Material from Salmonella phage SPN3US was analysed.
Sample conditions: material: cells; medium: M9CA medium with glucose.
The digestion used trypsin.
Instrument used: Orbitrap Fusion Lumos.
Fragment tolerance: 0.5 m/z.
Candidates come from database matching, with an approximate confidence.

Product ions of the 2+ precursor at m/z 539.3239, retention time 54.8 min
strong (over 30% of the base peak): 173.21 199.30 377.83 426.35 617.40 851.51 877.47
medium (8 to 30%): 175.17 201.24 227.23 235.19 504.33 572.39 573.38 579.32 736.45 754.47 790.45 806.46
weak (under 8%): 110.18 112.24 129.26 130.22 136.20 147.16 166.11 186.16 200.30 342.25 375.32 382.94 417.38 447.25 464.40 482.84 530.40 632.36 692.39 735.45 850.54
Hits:
* LLPHIEISR [0.99]
PTMs: none; Molecular formula: C49H84N14O13; Calculated mass: 1076.6342 Da; Precursor mass error: -0.9 ppm; Share of listed intensity explained: 57%; Cleavages seen: 7 of 8; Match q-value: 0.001; Precursor neutral mass: 1076.633 Da
Annotation: 175.17 y1 +R; 375.32 y3 +IS; 504.33 y4 +E; 617.40 y5 +I; 754.47 y6 +H; 377.83 y6 2+; 851.51 y7 +P; 426.35 y7 2+; 482.84 y8 2+ +L; 227.23 b2 +LL; 736.45 y6-H2O; 417.38 y7-H2O 2+; 199.30 a2; 530.40 p-H2O 2+; 110.18 immonium H